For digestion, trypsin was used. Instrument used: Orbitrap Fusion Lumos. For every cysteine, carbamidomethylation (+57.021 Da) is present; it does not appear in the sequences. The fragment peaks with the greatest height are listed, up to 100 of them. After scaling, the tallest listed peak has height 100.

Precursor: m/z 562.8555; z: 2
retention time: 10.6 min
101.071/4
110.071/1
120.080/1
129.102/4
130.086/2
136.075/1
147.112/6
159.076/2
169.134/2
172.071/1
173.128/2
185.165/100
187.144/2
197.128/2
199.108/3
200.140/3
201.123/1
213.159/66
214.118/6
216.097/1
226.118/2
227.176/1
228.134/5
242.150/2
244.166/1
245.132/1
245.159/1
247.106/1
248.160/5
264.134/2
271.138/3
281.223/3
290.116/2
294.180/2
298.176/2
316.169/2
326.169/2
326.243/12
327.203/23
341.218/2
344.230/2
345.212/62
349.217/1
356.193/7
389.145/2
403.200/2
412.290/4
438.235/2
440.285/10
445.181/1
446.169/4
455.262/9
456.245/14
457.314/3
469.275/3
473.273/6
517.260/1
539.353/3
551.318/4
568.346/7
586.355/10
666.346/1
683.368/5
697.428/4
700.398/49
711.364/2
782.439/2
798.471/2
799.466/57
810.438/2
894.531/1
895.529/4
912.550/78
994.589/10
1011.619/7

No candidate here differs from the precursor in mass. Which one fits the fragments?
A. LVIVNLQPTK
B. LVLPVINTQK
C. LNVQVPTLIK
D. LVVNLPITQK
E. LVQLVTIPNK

Candidate A: LVIVNLQPTK.

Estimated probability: 0.99
Identified fragments: 147.112 = y1 | 248.160 = y2 | 345.212 = y3 | 473.273 = y4 | 586.355 = y5 | 700.398 = y6 | 799.466 = y7 | 912.550 = y8 | 1011.619 = y9 | 213.159 = b2 | 326.243 = b3 | 539.353 = b5 | 129.102 = y1-H2O | 130.086 = y1-NH3 | 327.203 = y3-H2O | 455.262 = y4-H2O | 456.245 = y4-NH3 | 568.346 = y5-H2O | 683.368 = y6-NH3 | 782.439 = y7-NH3 | 894.531 = y8-H2O | 895.529 = y8-NH3 | 994.589 = y9-NH3 | 185.165 = a2 | 199.108 = internal PT | 200.140 = internal NL-CO | 214.118 = internal VN | 226.118 = internal QP | 228.134 = internal NL | 242.150 = internal LQ | 356.193 = internal NLQ | 440.285 = internal IVNL | 101.071 = imm Q